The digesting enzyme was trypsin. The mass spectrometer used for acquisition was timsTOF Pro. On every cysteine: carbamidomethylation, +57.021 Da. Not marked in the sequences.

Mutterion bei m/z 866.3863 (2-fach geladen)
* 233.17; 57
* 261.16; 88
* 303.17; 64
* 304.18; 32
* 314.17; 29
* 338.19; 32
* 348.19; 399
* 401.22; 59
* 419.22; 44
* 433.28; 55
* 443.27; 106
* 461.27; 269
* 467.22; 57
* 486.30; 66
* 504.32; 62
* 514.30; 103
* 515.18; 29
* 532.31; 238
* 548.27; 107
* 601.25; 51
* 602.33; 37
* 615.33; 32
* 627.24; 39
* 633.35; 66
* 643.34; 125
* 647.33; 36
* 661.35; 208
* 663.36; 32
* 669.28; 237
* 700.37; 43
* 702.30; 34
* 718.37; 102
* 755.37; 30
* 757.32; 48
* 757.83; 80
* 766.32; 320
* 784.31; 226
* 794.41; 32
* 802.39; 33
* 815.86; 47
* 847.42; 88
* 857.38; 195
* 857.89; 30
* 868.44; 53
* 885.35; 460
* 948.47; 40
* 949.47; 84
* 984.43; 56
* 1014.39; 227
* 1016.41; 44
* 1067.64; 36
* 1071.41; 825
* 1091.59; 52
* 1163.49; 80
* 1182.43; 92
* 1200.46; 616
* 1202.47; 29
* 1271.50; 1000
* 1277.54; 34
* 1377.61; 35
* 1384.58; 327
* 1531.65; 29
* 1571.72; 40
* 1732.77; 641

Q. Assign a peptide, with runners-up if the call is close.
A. SLFLAEGETDSDEYR
Certainty: 99%

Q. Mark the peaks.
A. 314.17 [internal LAE] | 338.19 [y2] | 348.19 [b3] | 443.27 [b4-H2O] | 467.22 [y3] | 514.30 [b5-H2O] | 532.31 [b5] | 627.24 [y11-H2O^2] | 633.35 [a6] | 643.34 [b6-H2O] | 661.35 [b6] | 669.28 [y5] | 700.37 [b7-H2O] | 718.37 [b7] | 757.32 [y13-H2O^2] | 766.32 [y13^2] | 784.31 [y6] | 847.42 [b8] | 857.38 [precursor-H2O^2] | 857.89 [precursor-NH3^2] | 885.35 [y7] | 948.47 [b9] | 1014.39 [y8] | 1071.41 [y9] | 1200.46 [y10] | 1271.50 [y11] | 1384.58 [y12] | 1531.65 [y13]